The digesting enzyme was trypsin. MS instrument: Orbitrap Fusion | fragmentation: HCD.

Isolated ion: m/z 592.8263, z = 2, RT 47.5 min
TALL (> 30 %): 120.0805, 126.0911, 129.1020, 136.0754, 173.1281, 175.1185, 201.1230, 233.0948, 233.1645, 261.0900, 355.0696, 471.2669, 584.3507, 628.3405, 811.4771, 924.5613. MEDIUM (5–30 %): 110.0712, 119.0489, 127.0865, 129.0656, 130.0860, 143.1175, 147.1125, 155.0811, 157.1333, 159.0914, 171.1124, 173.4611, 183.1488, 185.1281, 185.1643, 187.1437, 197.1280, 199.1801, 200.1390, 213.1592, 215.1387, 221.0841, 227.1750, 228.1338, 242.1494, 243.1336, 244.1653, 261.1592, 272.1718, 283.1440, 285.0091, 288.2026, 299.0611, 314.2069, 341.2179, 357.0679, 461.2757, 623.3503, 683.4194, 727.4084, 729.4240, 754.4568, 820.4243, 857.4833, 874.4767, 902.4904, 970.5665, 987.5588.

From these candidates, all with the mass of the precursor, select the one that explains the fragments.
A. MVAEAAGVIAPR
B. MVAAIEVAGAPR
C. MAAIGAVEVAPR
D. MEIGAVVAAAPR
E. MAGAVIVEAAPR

Choose D, MEIGAVVAAAPR. Match counts for b and y ions: 4 for A, 3 for B, 2 for C, 8 for D and 2 for E.

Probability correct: 99%
Labelled peaks: 175.1185 [y1], 228.1338 [int GAV], 233.0948 [a2], 242.1494 [int IGA], 261.0900 [b2], 272.1718 [y2], 341.2179 [int IGAV], 584.3507 [y6], 683.4194 [y7], 754.4568 [y8], 811.4771 [y9], 924.5613 [y10]